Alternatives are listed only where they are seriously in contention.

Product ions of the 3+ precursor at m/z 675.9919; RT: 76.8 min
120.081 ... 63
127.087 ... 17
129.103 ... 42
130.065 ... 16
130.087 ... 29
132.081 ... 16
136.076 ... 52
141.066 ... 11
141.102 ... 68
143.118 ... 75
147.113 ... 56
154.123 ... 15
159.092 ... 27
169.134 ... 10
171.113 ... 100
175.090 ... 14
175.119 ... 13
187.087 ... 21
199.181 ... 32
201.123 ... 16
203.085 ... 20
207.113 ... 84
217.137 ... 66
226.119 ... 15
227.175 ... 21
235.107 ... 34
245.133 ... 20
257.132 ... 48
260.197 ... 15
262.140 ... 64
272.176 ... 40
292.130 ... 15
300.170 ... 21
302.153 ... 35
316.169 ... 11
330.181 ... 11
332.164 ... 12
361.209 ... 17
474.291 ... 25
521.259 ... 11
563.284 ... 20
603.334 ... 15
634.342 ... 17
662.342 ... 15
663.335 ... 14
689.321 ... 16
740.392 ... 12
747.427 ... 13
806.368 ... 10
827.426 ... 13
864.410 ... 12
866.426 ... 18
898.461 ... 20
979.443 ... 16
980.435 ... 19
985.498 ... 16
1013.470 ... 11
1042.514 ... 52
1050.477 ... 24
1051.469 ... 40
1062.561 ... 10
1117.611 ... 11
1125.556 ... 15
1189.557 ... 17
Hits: {"VAMLSFSTM[+15.9949]GSASHELVDK": "very high"}
Modified residues: oxidation on M9
Formula: C86H140N22O30S2
Monoisotopic mass: 2024.9547 Da
Precursor mass error: -0.4 ppm
Explained intensity: 42%
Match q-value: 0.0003
Order not fixed by the main ion series: V1-A2, S5-F6, S7-T8
Explained peaks:
y1 +K	147.113
y2 +D	262.140
y3 +V	361.209
y4 +L	474.291
y5 +E	603.334
y6 +H	740.392
y7 +S	827.426
y8 +A	898.461
y9 +S	985.498
y10 +G	1042.514
y11 +M[+15.9949]	1189.557
y13++ +ST	689.321
y15++ +SF	806.368
b2 +VA	171.113
b3 +M	302.153
y1-H2O	129.103
y1-NH3	130.087
y11-CH4SO	1125.556
a2	143.118
int. AML	316.169
int. MLS	332.164
imm(F)	120.081

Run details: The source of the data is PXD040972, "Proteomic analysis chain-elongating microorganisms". A chain-elongating enrichment culture dominated by Clostridium kluyveri was grown in batch bioreactors with ethanol as the only substrate (or with added acetate or butyrate) to test whether the catabolic stoichiometry shifts, for example to direct ethanol-to-hexanoate conversion. Whole-cell shotgun proteomics compared biomass from the inoculum with samples taken at the start of later metabolic phases of the ethanol-only batch, each injected in technical replicate. Conditions of this sample: organism: Clostridium kluyveri-dominated enrichment culture; material: cell pellet; medium: mineral medium. The proteins were cleaved with trypsin. Instrument used: Q Exactive. Fragmentation used: HCD.